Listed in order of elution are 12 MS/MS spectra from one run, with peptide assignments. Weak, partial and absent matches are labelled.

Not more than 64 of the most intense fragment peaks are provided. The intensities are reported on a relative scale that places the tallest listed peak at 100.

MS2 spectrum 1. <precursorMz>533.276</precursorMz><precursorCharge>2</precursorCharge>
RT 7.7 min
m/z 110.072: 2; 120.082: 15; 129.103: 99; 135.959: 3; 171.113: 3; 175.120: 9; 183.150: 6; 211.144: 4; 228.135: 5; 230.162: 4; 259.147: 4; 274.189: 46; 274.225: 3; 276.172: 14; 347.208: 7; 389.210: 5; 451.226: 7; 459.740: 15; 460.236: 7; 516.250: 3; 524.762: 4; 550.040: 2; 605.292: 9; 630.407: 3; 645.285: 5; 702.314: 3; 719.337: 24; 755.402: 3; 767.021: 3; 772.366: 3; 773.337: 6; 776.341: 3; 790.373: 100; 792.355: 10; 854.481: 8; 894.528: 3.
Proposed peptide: FKANTDDVR, probability 99%
Modifications: none
Chemical formula: C45H72N14O16
Calculated mass: 1064.5251 Da
Intensity explained: 60%
Bond coverage: 6 of 8
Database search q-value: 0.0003
Protein match: UDP-glucose 6-dehydrogenase (C3Y92_12650, A0A4P6I2H5)
Protein positions: 328-336
Cleavage: one end was not made by the enzyme
Peak assignments:
m/z 110.072: 2 [unknown]; 120.082: 15 [F immonium]; 129.103: 99 [unknown]; 135.959: 3 [unknown]; 171.113: 3 [unknown]; 175.120: 9 [y1]; 183.150: 6 [unknown]; 211.144: 4 [unknown]; 228.135: 5 [unknown]; 230.162: 4 [unknown]; 259.147: 4 [b2-NH3]; 274.189: 46 [y2]; 274.225: 3 [unknown]; 276.172: 14 [b2]; 347.208: 7 [b3]; 389.210: 5 [unknown]; 451.226: 7 [y8-NH3++]; 459.740: 15 [y8++]; 460.236: 7 [unknown]; 516.250: 3 [unknown]; 524.762: 4 [prec-NH3++]; 550.040: 2 [unknown]; 605.292: 9 [y5]; 630.407: 3 [unknown]; 645.285: 5 [unknown]; 702.314: 3 [y6-NH3]; 719.337: 24 [y6]; 755.402: 3 [unknown]; 767.021: 3 [unknown]; 772.366: 3 [y7-H2O]; 773.337: 6 [unknown]; 776.341: 3 [unknown]; 790.373: 100 [y7]; 792.355: 10 [b7]; 854.481: 8 [unknown]; 894.528: 3 [unknown].

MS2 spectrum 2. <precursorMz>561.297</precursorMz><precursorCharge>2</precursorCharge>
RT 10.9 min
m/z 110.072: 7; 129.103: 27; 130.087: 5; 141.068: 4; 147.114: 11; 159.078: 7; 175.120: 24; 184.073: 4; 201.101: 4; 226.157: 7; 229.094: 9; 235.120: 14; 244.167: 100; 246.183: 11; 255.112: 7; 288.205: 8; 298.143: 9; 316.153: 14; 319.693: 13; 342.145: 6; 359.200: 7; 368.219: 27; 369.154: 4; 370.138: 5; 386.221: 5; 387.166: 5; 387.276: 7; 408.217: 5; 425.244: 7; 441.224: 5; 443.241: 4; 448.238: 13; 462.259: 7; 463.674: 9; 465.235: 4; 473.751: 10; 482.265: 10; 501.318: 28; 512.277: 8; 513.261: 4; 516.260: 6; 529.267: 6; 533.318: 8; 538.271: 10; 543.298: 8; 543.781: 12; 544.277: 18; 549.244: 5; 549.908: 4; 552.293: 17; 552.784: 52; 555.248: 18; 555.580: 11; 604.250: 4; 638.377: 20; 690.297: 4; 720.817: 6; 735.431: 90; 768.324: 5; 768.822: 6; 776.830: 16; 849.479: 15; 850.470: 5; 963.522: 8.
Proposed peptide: GTNNPHNVLR, probability 99%
Modifications: none
Chemical formula: C46H76N18O15
Calculated mass: 1120.5738 Da
Intensity explained: 52%
Bond coverage: 8 of 9
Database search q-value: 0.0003
Protein match: Small ribosomal subunit protein uS5 (rpsE, A0A4P6HNS7)
Protein positions: 127-136
Cleavage: one end was not made by the enzyme
Peak assignments:
m/z 110.072: 7 [H immonium]; 129.103: 27 [unknown]; 130.087: 5 [unknown]; 141.068: 4 [b2-H2O]; 147.114: 11 [unknown]; 159.078: 7 [b2]; 175.120: 24 [y1]; 184.073: 4 [unknown]; 201.101: 4 [internal-NN-CO]; 226.157: 7 [unknown]; 229.094: 9 [internal-NN]; 235.120: 14 [internal-PH]; 244.167: 100 [unknown]; 246.183: 11 [unknown]; 255.112: 7 [b3-H2O]; 288.205: 8 [y2]; 298.143: 9 [unknown]; 316.153: 14 [unknown]; 319.693: 13 [y5++]; 342.145: 6 [unknown]; 359.200: 7 [unknown]; 368.219: 27 [y6++]; 369.154: 4 [b4-H2O]; 370.138: 5 [b4-NH3]; 386.221: 5 [unknown]; 387.166: 5 [b4]; 387.276: 7 [y3]; 408.217: 5 [unknown]; 425.244: 7 [y7++]; 441.224: 5 [unknown]; 443.241: 4 [unknown]; 448.238: 13 [internal-PHNV]; 462.259: 7 [unknown]; 463.674: 9 [unknown]; 465.235: 4 [b9-H2O++]; 473.751: 10 [y8-NH3++]; 482.265: 10 [y8++]; 501.318: 28 [y4]; 512.277: 8 [unknown]; 513.261: 4 [unknown]; 516.260: 6 [unknown]; 529.267: 6 [unknown]; 533.318: 8 [unknown]; 538.271: 10 [unknown]; 543.298: 8 [unknown]; 543.781: 12 [unknown]; 544.277: 18 [unknown]; 549.244: 5 [unknown]; 549.908: 4 [unknown]; 552.293: 17 [prec-H2O++]; 552.784: 52 [prec-NH3++]; 555.248: 18 [unknown]; 555.580: 11 [unknown]; 604.250: 4 [b6-NH3]; 638.377: 20 [y5]; 690.297: 4 [unknown]; 720.817: 6 [unknown]; 735.431: 90 [y6]; 768.324: 5 [unknown]; 768.822: 6 [unknown]; 776.830: 16 [unknown]; 849.479: 15 [y7]; 850.470: 5 [unknown]; 963.522: 8 [y8].

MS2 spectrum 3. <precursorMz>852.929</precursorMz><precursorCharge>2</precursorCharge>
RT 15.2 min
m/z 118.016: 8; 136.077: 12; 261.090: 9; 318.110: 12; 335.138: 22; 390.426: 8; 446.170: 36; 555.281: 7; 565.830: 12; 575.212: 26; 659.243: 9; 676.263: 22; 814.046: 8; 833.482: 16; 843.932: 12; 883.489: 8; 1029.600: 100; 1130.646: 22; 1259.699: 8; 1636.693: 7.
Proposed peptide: YN[-17.0265]GQETPVTTEKGAVK, probability 30% or YNGQ[-17.0265]ETPVTTEKGAVK, probability 5%
The fragments leave the site open.
Peak assignments for the first candidate:
m/z 118.016: 8 [unknown]; 136.077: 12 [Y immonium]; 261.090: 9 [b2]; 318.110: 12 [b3]; 335.138: 22 [unknown]; 390.426: 8 [unknown]; 446.170: 36 [b4]; 555.281: 7 [unknown]; 565.830: 12 [y11++]; 575.212: 26 [b5]; 659.243: 9 [b6-NH3]; 676.263: 22 [b6]; 814.046: 8 [unknown]; 833.482: 16 [y8]; 843.932: 12 [prec-H2O++]; 883.489: 8 [unknown]; 1029.600: 100 [y10]; 1130.646: 22 [y11]; 1259.699: 8 [y12]; 1636.693: 7 [unknown].

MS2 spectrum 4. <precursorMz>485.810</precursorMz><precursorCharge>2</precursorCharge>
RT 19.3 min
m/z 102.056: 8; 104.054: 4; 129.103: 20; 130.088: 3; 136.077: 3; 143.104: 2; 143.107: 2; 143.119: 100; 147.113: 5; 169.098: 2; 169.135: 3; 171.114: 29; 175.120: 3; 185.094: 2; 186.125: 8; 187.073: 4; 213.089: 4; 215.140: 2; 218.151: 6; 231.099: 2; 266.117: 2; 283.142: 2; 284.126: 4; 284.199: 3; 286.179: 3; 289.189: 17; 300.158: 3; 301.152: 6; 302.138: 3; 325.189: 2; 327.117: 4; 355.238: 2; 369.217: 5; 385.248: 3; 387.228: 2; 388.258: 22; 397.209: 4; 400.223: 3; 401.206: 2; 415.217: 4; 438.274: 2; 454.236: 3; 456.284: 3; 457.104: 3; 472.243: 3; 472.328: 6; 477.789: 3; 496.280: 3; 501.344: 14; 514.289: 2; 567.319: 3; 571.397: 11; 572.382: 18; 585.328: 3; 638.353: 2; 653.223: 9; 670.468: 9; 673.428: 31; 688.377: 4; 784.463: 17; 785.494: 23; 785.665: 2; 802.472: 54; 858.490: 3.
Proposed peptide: GKDVVLLAR, probability 85%
Modifications: none
Chemical formula: C43H79N13O12
Calculated mass: 969.5971 Da
Intensity explained: 14%
Bond coverage: 5 of 8
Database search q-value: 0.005
Protein match: Purine nucleoside phosphorylase (mtnP, A0A4P6HMP7)
Protein positions: 43-51
Cleavage: one end was not made by the enzyme
Peak assignments:
m/z 102.056: 8 [unknown]; 104.054: 4 [unknown]; 129.103: 20 [unknown]; 130.088: 3 [unknown]; 136.077: 3 [unknown]; 143.104: 2 [unknown]; 143.107: 2 [unknown]; 143.119: 100 [unknown]; 147.113: 5 [unknown]; 169.098: 2 [b2-NH3]; 169.135: 3 [unknown]; 171.114: 29 [unknown]; 175.120: 3 [y1]; 185.094: 2 [unknown]; 186.125: 8 [b2]; 187.073: 4 [unknown]; 213.089: 4 [unknown]; 215.140: 2 [unknown]; 218.151: 6 [unknown]; 231.099: 2 [unknown]; 266.117: 2 [unknown]; 283.142: 2 [b3-H2O]; 284.126: 4 [b3-NH3]; 284.199: 3 [unknown]; 286.179: 3 [unknown]; 289.189: 17 [unknown]; 300.158: 3 [unknown]; 301.152: 6 [b3]; 302.138: 3 [unknown]; 325.189: 2 [unknown]; 327.117: 4 [unknown]; 355.238: 2 [unknown]; 369.217: 5 [unknown]; 385.248: 3 [unknown]; 387.228: 2 [unknown]; 388.258: 22 [unknown]; 397.209: 4 [unknown]; 400.223: 3 [b4]; 401.206: 2 [unknown]; 415.217: 4 [unknown]; 438.274: 2 [unknown]; 454.236: 3 [unknown]; 456.284: 3 [unknown]; 457.104: 3 [unknown]; 472.243: 3 [unknown]; 472.328: 6 [y4]; 477.789: 3 [unknown]; 496.280: 3 [unknown]; 501.344: 14 [unknown]; 514.289: 2 [unknown]; 567.319: 3 [unknown]; 571.397: 11 [y5]; 572.382: 18 [unknown]; 585.328: 3 [unknown]; 638.353: 2 [unknown]; 653.223: 9 [unknown]; 670.468: 9 [y6]; 673.428: 31 [unknown]; 688.377: 4 [unknown]; 784.463: 17 [unknown]; 785.494: 23 [y7]; 785.665: 2 [unknown]; 802.472: 54 [unknown]; 858.490: 3 [unknown].

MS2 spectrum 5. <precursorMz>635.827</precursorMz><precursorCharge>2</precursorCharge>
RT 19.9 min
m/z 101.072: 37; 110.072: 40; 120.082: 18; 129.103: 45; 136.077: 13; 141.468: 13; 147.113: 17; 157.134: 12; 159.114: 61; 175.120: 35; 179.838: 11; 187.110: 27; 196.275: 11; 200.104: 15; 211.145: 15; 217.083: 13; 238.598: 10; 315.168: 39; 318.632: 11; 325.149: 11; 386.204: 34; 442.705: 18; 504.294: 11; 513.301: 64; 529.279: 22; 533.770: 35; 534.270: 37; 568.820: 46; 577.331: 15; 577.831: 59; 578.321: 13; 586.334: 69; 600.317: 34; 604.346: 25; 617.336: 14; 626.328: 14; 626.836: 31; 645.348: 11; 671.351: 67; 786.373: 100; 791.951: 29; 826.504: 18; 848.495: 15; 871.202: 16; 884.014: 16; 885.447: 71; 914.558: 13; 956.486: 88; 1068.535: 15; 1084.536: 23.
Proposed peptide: SVQAVDAALN[-17.0265]GSR, probability 70%
Peak assignments:
m/z 101.072: 37 [Q immonium]; 110.072: 40 [unknown]; 120.082: 18 [unknown]; 129.103: 45 [unknown]; 136.077: 13 [unknown]; 141.468: 13 [unknown]; 147.113: 17 [unknown]; 157.134: 12 [unknown]; 159.114: 61 [a2]; 175.120: 35 [y1]; 179.838: 11 [unknown]; 187.110: 27 [b2]; 196.275: 11 [unknown]; 200.104: 15 [internal-QA]; 211.145: 15 [unknown]; 217.083: 13 [unknown]; 238.598: 10 [unknown]; 315.168: 39 [b3]; 318.632: 11 [unknown]; 325.149: 11 [unknown]; 386.204: 34 [b4]; 442.705: 18 [unknown]; 504.294: 11 [unknown]; 513.301: 64 [unknown]; 529.279: 22 [y5]; 533.770: 35 [y11-H2O++]; 534.270: 37 [y11-NH3++]; 568.820: 46 [unknown]; 577.331: 15 [unknown]; 577.831: 59 [unknown]; 578.321: 13 [unknown]; 586.334: 69 [unknown]; 600.317: 34 [y6]; 604.346: 25 [unknown]; 617.336: 14 [unknown]; 626.328: 14 [unknown]; 626.836: 31 [unknown]; 645.348: 11 [unknown]; 671.351: 67 [y7]; 786.373: 100 [y8]; 791.951: 29 [unknown]; 826.504: 18 [unknown]; 848.495: 15 [unknown]; 871.202: 16 [unknown]; 884.014: 16 [unknown]; 885.447: 71 [y9]; 914.558: 13 [unknown]; 956.486: 88 [y10]; 1068.535: 15 [unknown]; 1084.536: 23 [y11].

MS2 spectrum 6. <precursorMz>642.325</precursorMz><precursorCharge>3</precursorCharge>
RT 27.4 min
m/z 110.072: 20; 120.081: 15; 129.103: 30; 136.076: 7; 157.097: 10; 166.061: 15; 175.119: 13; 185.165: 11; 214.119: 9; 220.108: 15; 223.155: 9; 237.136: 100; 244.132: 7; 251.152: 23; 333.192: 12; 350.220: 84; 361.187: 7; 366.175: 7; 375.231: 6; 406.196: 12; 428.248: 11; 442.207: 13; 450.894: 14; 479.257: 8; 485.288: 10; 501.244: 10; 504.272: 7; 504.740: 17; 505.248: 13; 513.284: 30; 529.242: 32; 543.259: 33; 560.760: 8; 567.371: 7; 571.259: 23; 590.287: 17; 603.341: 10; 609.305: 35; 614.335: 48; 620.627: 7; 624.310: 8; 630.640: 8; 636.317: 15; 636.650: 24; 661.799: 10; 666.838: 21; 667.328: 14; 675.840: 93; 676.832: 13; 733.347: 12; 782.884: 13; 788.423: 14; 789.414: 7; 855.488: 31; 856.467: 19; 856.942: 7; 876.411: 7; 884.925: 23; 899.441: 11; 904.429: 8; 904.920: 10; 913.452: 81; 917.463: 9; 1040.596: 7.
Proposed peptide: unidentified

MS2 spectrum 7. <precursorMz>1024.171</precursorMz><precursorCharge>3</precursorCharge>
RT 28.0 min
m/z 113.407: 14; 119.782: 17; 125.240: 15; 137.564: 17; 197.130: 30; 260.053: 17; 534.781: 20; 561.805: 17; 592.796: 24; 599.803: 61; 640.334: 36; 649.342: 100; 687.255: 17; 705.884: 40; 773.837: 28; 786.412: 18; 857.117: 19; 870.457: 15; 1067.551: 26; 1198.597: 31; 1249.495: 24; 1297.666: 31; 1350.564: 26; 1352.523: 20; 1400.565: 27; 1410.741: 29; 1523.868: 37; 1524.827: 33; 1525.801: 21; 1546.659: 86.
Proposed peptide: LTPRPEGGTSAMVLLPVTGGEGADKEEDDAG with an M+1 precursor, probability 60%
Peak assignments:
m/z 113.407: 14 [unknown]; 119.782: 17 [unknown]; 125.240: 15 [unknown]; 137.564: 17 [unknown]; 197.130: 30 [b2-H2O]; 260.053: 17 [unknown]; 534.781: 20 [unknown]; 561.805: 17 [unknown]; 592.796: 24 [unknown]; 599.803: 61 [b12++]; 640.334: 36 [b13-H2O++]; 649.342: 100 [b13++]; 687.255: 17 [unknown]; 705.884: 40 [b14++]; 773.837: 28 [y16++]; 786.412: 18 [unknown]; 857.117: 19 [unknown]; 870.457: 15 [unknown]; 1067.551: 26 [b11]; 1198.597: 31 [b12]; 1249.495: 24 [y13]; 1297.666: 31 [b13]; 1350.564: 26 [y14]; 1352.523: 20 [unknown]; 1400.565: 27 [unknown]; 1410.741: 29 [b14]; 1523.868: 37 [unknown]; 1524.827: 33 [unknown]; 1525.801: 21 [unknown]; 1546.659: 86 [y16].

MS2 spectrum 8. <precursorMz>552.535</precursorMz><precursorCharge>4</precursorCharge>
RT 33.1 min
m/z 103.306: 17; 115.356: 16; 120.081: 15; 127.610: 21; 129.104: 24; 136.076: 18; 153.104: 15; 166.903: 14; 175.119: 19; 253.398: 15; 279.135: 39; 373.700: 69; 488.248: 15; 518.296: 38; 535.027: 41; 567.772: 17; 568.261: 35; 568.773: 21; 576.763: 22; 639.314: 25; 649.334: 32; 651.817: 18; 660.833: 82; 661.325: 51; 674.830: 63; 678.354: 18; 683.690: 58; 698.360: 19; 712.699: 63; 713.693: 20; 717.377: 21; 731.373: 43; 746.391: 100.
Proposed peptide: ASGKDENVILSPVLPMTLER plus a calcium ion in place of two protons (+37.947 Da), site not determined, probability 40%
Peak assignments:
m/z 103.306: 17 [unknown]; 115.356: 16 [unknown]; 120.081: 15 [unknown]; 127.610: 21 [unknown]; 129.104: 24 [unknown]; 136.076: 18 [unknown]; 153.104: 15 [unknown]; 166.903: 14 [unknown]; 175.119: 19 [y1]; 253.398: 15 [unknown]; 279.135: 39 [unknown]; 373.700: 69 [y6++]; 488.248: 15 [unknown]; 518.296: 38 [y4]; 535.027: 41 [unknown]; 567.772: 17 [unknown]; 568.261: 35 [b11-NH3++]; 568.773: 21 [unknown]; 576.763: 22 [b11++]; 639.314: 25 [unknown]; 649.334: 32 [y5]; 651.817: 18 [unknown]; 660.833: 82 [unknown]; 661.325: 51 [unknown]; 674.830: 63 [b13++]; 678.354: 18 [unknown]; 683.690: 58 [y18+++]; 698.360: 19 [unknown]; 712.699: 63 [y19+++]; 713.693: 20 [unknown]; 717.377: 21 [unknown]; 731.373: 43 [b14++]; 746.391: 100 [y6].

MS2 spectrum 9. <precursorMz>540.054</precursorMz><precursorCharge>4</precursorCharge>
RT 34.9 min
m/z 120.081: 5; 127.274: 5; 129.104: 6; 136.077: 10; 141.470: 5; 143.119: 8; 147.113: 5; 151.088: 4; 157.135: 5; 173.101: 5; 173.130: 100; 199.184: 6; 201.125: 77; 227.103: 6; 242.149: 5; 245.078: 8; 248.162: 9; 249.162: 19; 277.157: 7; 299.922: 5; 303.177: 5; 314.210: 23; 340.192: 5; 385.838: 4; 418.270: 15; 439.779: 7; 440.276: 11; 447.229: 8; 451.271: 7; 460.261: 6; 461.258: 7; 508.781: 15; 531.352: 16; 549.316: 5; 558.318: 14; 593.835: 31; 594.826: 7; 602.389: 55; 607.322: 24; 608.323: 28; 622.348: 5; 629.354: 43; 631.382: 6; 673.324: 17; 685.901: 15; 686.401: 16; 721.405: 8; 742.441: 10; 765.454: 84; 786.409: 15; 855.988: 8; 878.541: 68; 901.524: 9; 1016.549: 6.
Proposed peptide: IGFEPELLAAVDEVNKRQK with an M+1 precursor, probability 99%
Modifications: none
Chemical formula: C96H158N26O30
Calculated mass: 2155.1637 Da
Intensity explained: 27%
Bond coverage: 9 of 18
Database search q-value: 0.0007
Protein match: UDP-glucose 6-dehydrogenase (C3Y92_12650, A0A4P6I2H5)
Protein positions: 281-299
Peak assignments:
m/z 120.081: 5 [F immonium]; 127.274: 5 [unknown]; 129.104: 6 [y1-H2O]; 136.077: 10 [unknown]; 141.470: 5 [unknown]; 143.119: 8 [a2]; 147.113: 5 [y1]; 151.088: 4 [unknown]; 157.135: 5 [unknown]; 173.101: 5 [unknown]; 173.130: 100 [unknown]; 199.184: 6 [unknown]; 201.125: 77 [unknown]; 227.103: 6 [unknown]; 242.149: 5 [internal-AAV]; 245.078: 8 [unknown]; 248.162: 9 [unknown]; 249.162: 19 [unknown]; 277.157: 7 [unknown]; 299.922: 5 [unknown]; 303.177: 5 [unknown]; 314.210: 23 [unknown]; 340.192: 5 [unknown]; 385.838: 4 [unknown]; 418.270: 15 [unknown]; 439.779: 7 [unknown]; 440.276: 11 [unknown]; 447.229: 8 [b4]; 451.271: 7 [y7++]; 460.261: 6 [unknown]; 461.258: 7 [unknown]; 508.781: 15 [y8++]; 531.352: 16 [unknown]; 549.316: 5 [y9-H2O++]; 558.318: 14 [y9++]; 593.835: 31 [y10++]; 594.826: 7 [unknown]; 602.389: 55 [unknown]; 607.322: 24 [unknown]; 608.323: 28 [unknown]; 622.348: 5 [unknown]; 629.354: 43 [y11++]; 631.382: 6 [unknown]; 673.324: 17 [b6]; 685.901: 15 [y12++]; 686.401: 16 [y12++ isotope]; 721.405: 8 [unknown]; 742.441: 10 [y13++]; 765.454: 84 [unknown]; 786.409: 15 [b7]; 855.988: 8 [unknown]; 878.541: 68 [unknown]; 901.524: 9 [y7]; 1016.549: 6 [y8].

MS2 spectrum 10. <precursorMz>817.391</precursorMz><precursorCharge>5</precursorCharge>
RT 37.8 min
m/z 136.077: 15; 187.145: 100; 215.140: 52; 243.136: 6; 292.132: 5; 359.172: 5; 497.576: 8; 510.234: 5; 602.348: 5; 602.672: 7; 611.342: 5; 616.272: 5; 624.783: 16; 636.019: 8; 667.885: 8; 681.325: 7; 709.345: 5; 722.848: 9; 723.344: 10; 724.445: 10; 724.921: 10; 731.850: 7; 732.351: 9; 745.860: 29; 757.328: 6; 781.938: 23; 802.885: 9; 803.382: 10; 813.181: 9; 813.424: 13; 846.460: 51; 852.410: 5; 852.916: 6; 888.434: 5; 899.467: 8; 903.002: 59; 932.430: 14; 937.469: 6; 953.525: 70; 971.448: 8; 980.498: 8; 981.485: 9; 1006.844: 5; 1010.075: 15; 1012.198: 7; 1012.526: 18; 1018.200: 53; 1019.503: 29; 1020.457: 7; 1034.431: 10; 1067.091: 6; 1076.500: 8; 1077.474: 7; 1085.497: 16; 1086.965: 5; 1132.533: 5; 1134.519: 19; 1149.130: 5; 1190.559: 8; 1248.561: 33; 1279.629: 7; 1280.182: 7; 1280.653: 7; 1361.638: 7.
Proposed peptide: EIYQPWHTFKDNVGISTDPIVNPNFISPHNFMMR + a calcium ion in place of two protons (+37.947 Da) (site open), probability 40%
Peak assignments:
m/z 136.077: 15 [Y immonium]; 187.145: 100 [unknown]; 215.140: 52 [a2]; 243.136: 6 [b2]; 292.132: 5 [unknown]; 359.172: 5 [unknown]; 497.576: 8 [y12+++]; 510.234: 5 [y8++]; 602.348: 5 [unknown]; 602.672: 7 [unknown]; 611.342: 5 [unknown]; 616.272: 5 [unknown]; 624.783: 16 [unknown]; 636.019: 8 [unknown]; 667.885: 8 [unknown]; 681.325: 7 [unknown]; 709.345: 5 [unknown]; 722.848: 9 [unknown]; 723.344: 10 [b11++]; 724.445: 10 [unknown]; 724.921: 10 [unknown]; 731.850: 7 [unknown]; 732.351: 9 [unknown]; 745.860: 29 [y12++]; 757.328: 6 [unknown]; 781.938: 23 [unknown]; 802.885: 9 [y13++]; 803.382: 10 [y13++ isotope]; 813.181: 9 [unknown]; 813.424: 13 [unknown]; 846.460: 51 [unknown]; 852.410: 5 [y14++]; 852.916: 6 [y14++ isotope]; 888.434: 5 [unknown]; 899.467: 8 [unknown]; 903.002: 59 [unknown]; 932.430: 14 [y7]; 937.469: 6 [unknown]; 953.525: 70 [unknown]; 971.448: 8 [unknown]; 980.498: 8 [unknown]; 981.485: 9 [unknown]; 1006.844: 5 [unknown]; 1010.075: 15 [unknown]; 1012.198: 7 [unknown]; 1012.526: 18 [unknown]; 1018.200: 53 [unknown]; 1019.503: 29 [unknown]; 1020.457: 7 [unknown]; 1034.431: 10 [unknown]; 1067.091: 6 [unknown]; 1076.500: 8 [unknown]; 1077.474: 7 [unknown]; 1085.497: 16 [b18++]; 1086.965: 5 [unknown]; 1132.533: 5 [y9]; 1134.519: 19 [unknown]; 1149.130: 5 [unknown]; 1190.559: 8 [b20++]; 1248.561: 33 [unknown]; 1279.629: 7 [y10]; 1280.182: 7 [unknown]; 1280.653: 7 [unknown]; 1361.638: 7 [prec+++].

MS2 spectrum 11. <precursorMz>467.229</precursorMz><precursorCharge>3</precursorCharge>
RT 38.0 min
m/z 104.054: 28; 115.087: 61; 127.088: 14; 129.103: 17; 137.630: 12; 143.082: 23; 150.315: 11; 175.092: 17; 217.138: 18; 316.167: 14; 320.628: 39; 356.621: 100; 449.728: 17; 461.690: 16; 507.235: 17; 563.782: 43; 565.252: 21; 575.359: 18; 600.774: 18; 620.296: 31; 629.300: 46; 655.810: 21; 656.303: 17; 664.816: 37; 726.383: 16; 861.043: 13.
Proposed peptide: AAMLDGDLPAFLK + a calcium ion in place of two protons (+37.947 Da) (site open), probability 90%
Protein match: Molybdopterin oxidoreductase (C3Y92_08225, A0A4P6HJE4)
Protein positions: 378-390
Peak assignments:
m/z 104.054: 28 [M immonium]; 115.087: 61 [a2]; 127.088: 14 [unknown]; 129.103: 17 [y1-H2O]; 137.630: 12 [unknown]; 143.082: 23 [b2]; 150.315: 11 [unknown]; 175.092: 17 [unknown]; 217.138: 18 [unknown]; 316.167: 14 [internal-PAF]; 320.628: 39 [unknown]; 356.621: 100 [unknown]; 449.728: 17 [y8++]; 461.690: 16 [unknown]; 507.235: 17 [y9++]; 563.782: 43 [y10++]; 565.252: 21 [unknown]; 575.359: 18 [y5]; 600.774: 18 [unknown]; 620.296: 31 [y11-H2O++]; 629.300: 46 [y11++]; 655.810: 21 [y12-H2O++]; 656.303: 17 [y12-NH3++]; 664.816: 37 [y12++]; 726.383: 16 [unknown]; 861.043: 13 [unknown].

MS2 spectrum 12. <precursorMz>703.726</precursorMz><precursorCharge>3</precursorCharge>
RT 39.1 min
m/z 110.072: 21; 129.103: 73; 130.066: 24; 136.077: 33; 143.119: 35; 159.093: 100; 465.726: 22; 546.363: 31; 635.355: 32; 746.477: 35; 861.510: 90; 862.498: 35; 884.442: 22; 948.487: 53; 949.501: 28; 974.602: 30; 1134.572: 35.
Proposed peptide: GLVHDLPSEWIDTVASKLK with an M+1 precursor, probability 90%
Modifications: none
Chemical formula: C96H154N24O29
Calculated mass: 2107.1314 Da
Intensity explained: 76%
Bond coverage: 6 of 18
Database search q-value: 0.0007
Protein match: Peptidase (C3Y92_13140, A0A4P6I2Q2)
Protein positions: 223-241
Peak assignments:
m/z 110.072: 21 [H immonium]; 129.103: 73 [y1-H2O]; 130.066: 24 [unknown]; 136.077: 33 [unknown]; 143.119: 35 [a2]; 159.093: 100 [W immonium]; 465.726: 22 [unknown]; 546.363: 31 [y5]; 635.355: 32 [b6]; 746.477: 35 [y7]; 861.510: 90 [y8]; 862.498: 35 [unknown]; 884.442: 22 [unknown]; 948.487: 53 [b9]; 949.501: 28 [unknown]; 974.602: 30 [y9]; 1134.572: 35 [b10].

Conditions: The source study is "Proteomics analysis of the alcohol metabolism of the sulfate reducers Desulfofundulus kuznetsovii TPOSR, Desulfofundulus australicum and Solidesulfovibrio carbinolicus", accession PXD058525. The sample: material: cells; genotype: wild type; treatment: electron donor: ethanol; dose: 20 mM; medium: sulfate basal medium with cobalt and vitamin B12; time: mid-exponential phase. Proteins were subjected to digestion with trypsin. The measurements used Orbitrap Exploris 480 as the mass spectrometer and HCD for fragmentation.